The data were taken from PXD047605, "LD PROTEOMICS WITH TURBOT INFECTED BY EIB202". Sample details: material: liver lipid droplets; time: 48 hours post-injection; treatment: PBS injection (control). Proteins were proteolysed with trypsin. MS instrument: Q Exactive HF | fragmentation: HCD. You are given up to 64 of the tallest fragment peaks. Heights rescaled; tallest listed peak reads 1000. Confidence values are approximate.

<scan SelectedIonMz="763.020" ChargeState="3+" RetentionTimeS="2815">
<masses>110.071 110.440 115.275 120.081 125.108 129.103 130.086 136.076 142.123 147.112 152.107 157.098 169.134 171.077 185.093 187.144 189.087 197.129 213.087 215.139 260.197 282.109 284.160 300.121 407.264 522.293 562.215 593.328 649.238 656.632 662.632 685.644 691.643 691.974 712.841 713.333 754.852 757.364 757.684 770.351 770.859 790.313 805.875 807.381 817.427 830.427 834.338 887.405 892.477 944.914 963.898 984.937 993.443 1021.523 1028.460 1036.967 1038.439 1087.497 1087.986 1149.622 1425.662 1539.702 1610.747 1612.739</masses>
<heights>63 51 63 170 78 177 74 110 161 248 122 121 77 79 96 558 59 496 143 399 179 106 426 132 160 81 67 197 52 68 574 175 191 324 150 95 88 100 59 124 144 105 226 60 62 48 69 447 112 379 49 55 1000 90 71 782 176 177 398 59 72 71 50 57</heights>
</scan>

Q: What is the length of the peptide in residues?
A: Length: 20 residues.

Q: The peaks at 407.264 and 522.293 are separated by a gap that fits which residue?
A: For a gap of 115.029, the match is aspartate (D), with residue mass 115.027.

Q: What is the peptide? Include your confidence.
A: LTSPDYADC(+57.02)DKEEAVADFLK
Posterior probability: 99%

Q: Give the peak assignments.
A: [(147.11, "y1 +K"), (260.20, "y2 +L"), (407.26, "y3 +F"), (522.29, "y4 +D"), (593.33, "y5 +A"), (892.48, "y8 +EAV"), (1021.52, "y9 +E"), (1149.62, "y10 +K"), (712.84, "y12²⁺ +C(+57.02)D"), (1539.70, "y13 +D"), (770.35, "y13²⁺"), (1610.75, "y14 +A"), (805.88, "y14²⁺"), (887.41, "y15²⁺ +Y"), (944.91, "y16²⁺ +D"), (993.44, "y17²⁺ +P"), (662.63, "y17³⁺"), (1036.97, "y18²⁺ +S"), (691.64, "y18³⁺"), (1087.50, "y19²⁺ +T"), (215.14, "b2 +LT"), (129.10, "y1-H2O"), (130.09, "y1-NH3"), (984.94, "y17-NH3²⁺"), (1028.46, "y18-NH3²⁺"), (197.13, "b2-H2O"), (284.16, "b3-H2O"), (187.14, "a2"), (157.10, "int. SP-CO"), (171.08, "int. TS-H2O"), (185.09, "int. SP"), (189.09, "int. TS"), (213.09, "int. PD"), (282.11, "int. SPD-H2O"), (300.12, "int. SPD"), (562.22, "int. PDYAD"), (120.08, "immonium F"), (136.08, "immonium Y"), (691.97, "y18³⁺+i"), (770.86, "y13²⁺+i")]